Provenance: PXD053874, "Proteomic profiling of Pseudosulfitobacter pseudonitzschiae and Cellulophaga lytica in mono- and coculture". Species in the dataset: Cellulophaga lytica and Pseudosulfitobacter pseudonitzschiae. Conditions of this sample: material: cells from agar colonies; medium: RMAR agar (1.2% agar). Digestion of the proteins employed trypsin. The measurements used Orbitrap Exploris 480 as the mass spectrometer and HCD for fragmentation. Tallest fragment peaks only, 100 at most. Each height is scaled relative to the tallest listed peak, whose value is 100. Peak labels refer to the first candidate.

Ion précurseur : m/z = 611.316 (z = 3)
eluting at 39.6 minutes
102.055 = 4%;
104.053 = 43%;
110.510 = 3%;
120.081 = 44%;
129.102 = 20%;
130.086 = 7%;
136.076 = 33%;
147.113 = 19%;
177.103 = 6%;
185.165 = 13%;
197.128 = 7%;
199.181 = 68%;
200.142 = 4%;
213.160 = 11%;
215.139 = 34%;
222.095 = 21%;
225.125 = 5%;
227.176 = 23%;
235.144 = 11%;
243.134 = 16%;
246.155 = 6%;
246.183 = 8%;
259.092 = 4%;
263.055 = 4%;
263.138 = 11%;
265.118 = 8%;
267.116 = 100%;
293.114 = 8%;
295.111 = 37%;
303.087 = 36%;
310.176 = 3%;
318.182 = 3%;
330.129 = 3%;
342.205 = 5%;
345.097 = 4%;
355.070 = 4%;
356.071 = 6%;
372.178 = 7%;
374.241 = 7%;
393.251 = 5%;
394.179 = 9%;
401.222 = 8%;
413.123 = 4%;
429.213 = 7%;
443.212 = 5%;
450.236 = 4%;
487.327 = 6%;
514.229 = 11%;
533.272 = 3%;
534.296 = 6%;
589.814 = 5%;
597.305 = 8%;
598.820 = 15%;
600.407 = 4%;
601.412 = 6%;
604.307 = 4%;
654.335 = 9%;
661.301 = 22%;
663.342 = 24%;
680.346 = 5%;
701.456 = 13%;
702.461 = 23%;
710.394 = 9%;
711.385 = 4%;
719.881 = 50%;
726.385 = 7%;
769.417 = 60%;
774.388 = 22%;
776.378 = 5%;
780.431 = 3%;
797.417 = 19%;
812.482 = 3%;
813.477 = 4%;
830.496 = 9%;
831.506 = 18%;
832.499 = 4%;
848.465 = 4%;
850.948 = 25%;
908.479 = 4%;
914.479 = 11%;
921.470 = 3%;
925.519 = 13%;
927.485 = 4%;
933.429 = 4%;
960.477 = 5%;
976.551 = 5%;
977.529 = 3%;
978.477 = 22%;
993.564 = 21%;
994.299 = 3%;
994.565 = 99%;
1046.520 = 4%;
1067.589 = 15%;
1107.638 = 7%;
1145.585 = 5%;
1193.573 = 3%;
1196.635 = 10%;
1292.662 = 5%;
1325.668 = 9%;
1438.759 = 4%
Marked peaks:
ion	m/z
y1	147.113
y2	246.183
y3	393.251
y3++	197.128
y6	726.385
y7	797.417
y8	925.519
y10	1067.589
y10++	534.296
y11	1196.635
y11++	598.820
y12	1325.668
y12++	663.342
y13	1438.759
y13++	719.881
y14++	769.417
y15++	850.948
b2	295.111
b3	394.179
y1-H2O	129.102
y1-NH3	130.086
y8-NH3	908.479
y11-H2O++	589.814
y12-H2O++	654.335
a2	267.116
int(VL-CO)	185.165
int(VL)	213.160
int(LE-CO)	215.139
int(LE-H2O)	225.125
int(YV-CO)	235.144
int(LE)	243.134
int(EE)	259.092
int(YV)	263.138
int(AFV)	318.182
int(EEA)	330.129
int(VLE)	342.205
int(LEE)	372.178
int(LEEA)	443.212
imm(E)	102.055
imm(M)	104.053
imm(F)	120.081
imm(Y)	136.076
Putative peptide: MYVLEEAAKADFAFVK [0.99]
Molecular formula: C86H130N18O24S
Calculated monoisotopic mass: 1830.9226 Da
Matched intensity: 54%
Backbone bonds with an ion: 12 of 15
Stretches of unproven order: D11-A13
Looks chimeric with: LIYETLLNIK [z=2] - b2 227.176, y3 374.241, y4 487.327, y5 600.407, y6 701.456, y7 830.496, y8 993.564